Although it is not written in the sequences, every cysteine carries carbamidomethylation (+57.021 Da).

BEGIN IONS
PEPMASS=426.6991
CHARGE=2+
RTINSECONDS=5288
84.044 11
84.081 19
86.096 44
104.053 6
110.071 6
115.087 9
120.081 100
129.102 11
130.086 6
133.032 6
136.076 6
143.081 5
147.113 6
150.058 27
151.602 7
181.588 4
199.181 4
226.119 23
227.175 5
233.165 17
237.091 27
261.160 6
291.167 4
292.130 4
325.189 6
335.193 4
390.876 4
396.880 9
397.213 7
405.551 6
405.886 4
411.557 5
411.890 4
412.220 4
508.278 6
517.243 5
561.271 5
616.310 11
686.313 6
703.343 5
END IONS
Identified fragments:
- y(1), 150.06
- y(2), 237.09
- y(5), 561.27
- b(3), 292.13
- b(5), 517.24
- b(6), 616.31
- b(7), 703.34
- b(7)-NH3, 686.31
- int(PQ), 226.12
- int(PQV), 325.19
- int(PQVS), 412.22
- imm Q-NH3, 84.04
- imm M, 104.05
- imm F, 120.08
ID: SGFPQVSM
Estimated confidence: high, 95%
Mods: none | Mass error: -1.3 ppm | Intensity explained: 53% | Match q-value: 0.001 | Protein match: Histidine-rich glycoprotein (HRG, P04196) | Measured neutral mass: 851.384 Da | Specificity: one end was not made by the enzyme | Residues whose order the peaks leave open: S1-F3, P4-Q5

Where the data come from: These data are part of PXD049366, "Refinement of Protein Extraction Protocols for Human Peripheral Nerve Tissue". This one is from Homo sapiens. Sample details: material: sural nerve tissue, fresh frozen; extract: RIPA buffer then 8 M urea, Bullet Blender; dose: 4700 µg tissue. Protein cleavage by trypsin. Fragmentation by HCD; spectra measured on Orbitrap Eclipse.